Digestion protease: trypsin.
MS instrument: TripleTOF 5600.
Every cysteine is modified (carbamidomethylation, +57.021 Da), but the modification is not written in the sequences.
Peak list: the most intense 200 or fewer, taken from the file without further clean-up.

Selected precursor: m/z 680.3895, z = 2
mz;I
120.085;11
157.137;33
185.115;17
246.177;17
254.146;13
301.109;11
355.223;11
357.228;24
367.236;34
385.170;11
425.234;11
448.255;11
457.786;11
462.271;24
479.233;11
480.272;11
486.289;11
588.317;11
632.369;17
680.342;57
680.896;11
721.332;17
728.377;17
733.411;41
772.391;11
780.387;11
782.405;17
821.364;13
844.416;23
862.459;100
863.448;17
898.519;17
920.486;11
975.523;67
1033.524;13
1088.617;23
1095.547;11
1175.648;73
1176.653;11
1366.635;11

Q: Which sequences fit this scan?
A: ALSLLETGLSEVK
Estimated confidence: 99%

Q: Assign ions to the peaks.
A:
y2	246.177
y6	632.369
y7	733.411
y8	862.459
y9	975.523
y10	1088.617
y11	1175.648
y11++	588.317
b9	898.519
b3-H2O	254.146
b4-H2O	367.236
y11 M+1	1176.653

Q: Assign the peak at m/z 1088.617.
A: The signal at m/z 1088.617 is annotated y10: the last 10 residues (LLETGLSEVK), charge 1+.

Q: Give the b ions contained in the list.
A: b9.

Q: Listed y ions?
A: y2, y6, y7, y8, y9, y10 and y11.